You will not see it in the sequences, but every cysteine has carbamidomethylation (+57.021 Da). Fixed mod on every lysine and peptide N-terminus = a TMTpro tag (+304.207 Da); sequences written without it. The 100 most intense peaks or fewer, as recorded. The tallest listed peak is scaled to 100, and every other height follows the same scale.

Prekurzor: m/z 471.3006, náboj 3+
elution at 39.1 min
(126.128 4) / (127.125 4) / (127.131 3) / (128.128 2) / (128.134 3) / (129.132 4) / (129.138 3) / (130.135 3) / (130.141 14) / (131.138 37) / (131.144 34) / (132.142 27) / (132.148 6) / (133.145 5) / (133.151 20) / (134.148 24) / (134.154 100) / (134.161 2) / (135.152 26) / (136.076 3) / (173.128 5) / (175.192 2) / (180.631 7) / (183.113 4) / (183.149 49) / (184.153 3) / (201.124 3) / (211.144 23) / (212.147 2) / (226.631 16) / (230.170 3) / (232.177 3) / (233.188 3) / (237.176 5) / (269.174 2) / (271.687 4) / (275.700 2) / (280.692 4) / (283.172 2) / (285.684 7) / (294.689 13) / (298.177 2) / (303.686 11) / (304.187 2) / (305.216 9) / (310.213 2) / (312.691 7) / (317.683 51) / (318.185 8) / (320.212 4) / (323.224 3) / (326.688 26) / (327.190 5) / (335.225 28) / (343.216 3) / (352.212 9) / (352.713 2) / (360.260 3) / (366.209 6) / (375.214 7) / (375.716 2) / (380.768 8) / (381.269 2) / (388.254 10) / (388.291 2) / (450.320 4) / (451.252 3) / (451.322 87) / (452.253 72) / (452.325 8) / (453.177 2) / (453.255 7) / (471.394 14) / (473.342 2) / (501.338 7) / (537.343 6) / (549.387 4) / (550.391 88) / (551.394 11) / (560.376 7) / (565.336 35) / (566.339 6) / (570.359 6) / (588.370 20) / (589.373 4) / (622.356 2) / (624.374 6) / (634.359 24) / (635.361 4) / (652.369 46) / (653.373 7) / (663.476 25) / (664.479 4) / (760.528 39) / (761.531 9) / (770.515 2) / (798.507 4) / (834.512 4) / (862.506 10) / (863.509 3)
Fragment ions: 134.154 = reporter, 550.391 = y2, 451.322 = y1, 452.253 = b1, 183.149 = int PL-CO, 652.369 = b3, 760.528 = y4, 131.138 = reporter, 565.336 = b2, 131.144 = reporter, 132.142 = reporter, 135.152 = reporter, 663.476 = y3, 134.148 = reporter, 634.359 = b3-H2O, 211.144 = int PL, 588.370 = b3-CH4SO, 133.151 = reporter, 130.141 = reporter, 551.394 = y2 isotope, 862.506 = b5, 305.216 = tag ion, 761.531 = y4 isotope, 452.325 = y1 isotope, 380.768 = y4 2+, 653.373 = b3 isotope, 453.255 = b1 isotope, 501.338 = b2-CH4SO, 624.374 = a3, 132.148 = reporter, 537.343 = a2, 566.339 = b2 isotope, 173.128 = int LS-CO, 133.145 = reporter, 798.507 = b5-CH4SO, 664.479 = y3 isotope, 126.128 = reporter, 635.361 = b3-H2O isotope, 834.512 = a5, 183.113 = int LS-H2O, 129.132 = reporter, 589.373 = b3-CH4SO isotope, 127.125 = reporter, 863.509 = b5 isotope, 184.153 = int PL-CO isotope, 130.135 = reporter, 128.134 = reporter, 201.124 = int LS, 129.138 = reporter, 127.131 = reporter, 298.177 = int LSP, 310.213 = int PLV, 275.700 = y2 2+, 128.128 = reporter, 212.147 = int PL isotope, 381.269 = y4 2+ isotope
Best hit: M(+15.99)LSPLVK (0.99)
Modifications: oxidation on M1; Molecular formula: C52[13C]14H116N10[15N]4O16S; Calculated monoisotopic mass: 1410.8766 Da; Matched intensity: 76%; Protein's organism: Mus musculus; Order taken from the database: none

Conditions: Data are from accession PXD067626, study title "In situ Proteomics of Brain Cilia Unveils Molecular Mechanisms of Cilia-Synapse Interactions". This one is from Mus musculus. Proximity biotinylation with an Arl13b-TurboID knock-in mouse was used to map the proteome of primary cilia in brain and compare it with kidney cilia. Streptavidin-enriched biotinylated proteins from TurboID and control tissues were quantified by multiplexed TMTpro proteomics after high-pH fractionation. Sample details: extract: streptavidin-enriched biotinylated proteins; fraction: fraction 1. Proteins were digested with trypsin. Fragment ions were generated by HCD.